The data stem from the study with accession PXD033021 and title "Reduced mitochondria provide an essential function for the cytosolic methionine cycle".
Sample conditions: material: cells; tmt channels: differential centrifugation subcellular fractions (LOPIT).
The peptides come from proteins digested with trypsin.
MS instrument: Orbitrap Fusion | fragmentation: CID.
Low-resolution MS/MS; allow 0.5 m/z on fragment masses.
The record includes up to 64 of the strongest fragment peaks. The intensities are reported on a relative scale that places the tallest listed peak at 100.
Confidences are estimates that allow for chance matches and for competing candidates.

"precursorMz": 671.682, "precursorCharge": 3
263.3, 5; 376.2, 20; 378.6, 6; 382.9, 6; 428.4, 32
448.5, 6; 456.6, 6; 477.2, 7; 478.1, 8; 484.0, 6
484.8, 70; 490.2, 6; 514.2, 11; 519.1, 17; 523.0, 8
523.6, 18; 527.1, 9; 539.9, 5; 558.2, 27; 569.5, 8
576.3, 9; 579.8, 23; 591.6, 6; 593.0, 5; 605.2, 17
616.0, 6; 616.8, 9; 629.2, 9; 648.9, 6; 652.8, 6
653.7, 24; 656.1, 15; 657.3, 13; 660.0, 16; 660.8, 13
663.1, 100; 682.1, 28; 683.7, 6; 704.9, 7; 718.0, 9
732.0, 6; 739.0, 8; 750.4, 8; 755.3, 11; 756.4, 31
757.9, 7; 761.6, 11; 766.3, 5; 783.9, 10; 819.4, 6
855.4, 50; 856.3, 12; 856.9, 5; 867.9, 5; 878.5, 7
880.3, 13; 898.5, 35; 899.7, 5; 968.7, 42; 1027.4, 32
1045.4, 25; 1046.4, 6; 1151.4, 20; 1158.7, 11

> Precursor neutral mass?
2012.024 Da, calculated as (m/z − 1.00728) × 3.

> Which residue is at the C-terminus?
The residue is arginine (R).

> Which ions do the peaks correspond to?
y4+ = 519.1; y5+ +Y = 682.1; y8+ +FDT = 1045.4; y8++ = 523.6; y9++ +I = 579.8; y10++ +V = 629.2; b5+ = 756.4; b6+ +V = 855.4; b6++ = 428.4; b7+ +I = 968.7; b7++ = 484.8; b9++ +FD = 616.0; y6-NH3+ = 766.3; y7-H2O+ = 880.3; y8-H2O++ = 514.2; b10-H2O++ = 657.3; b11-H2O++ = 739.0; b8++ or a3+ = 558.2; b6+ M+1 = 856.3; y8+ M+1 = 1046.4

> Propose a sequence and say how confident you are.
(+229.16)-WLGLGVIFDTYDNDR, secure, 99%

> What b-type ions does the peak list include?
b5, b6, b7 and b9.

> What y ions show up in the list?
y4, y5, y8, y9 and y10.

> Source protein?
L-type lectin-like domain-containing protein (PAPYR_3401, A0ABQ8URN2), residues 130 to 144.

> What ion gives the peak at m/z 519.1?
m/z 519.1 corresponds to y4+, i.e. the last 4 residues (DNDR), charge 1+.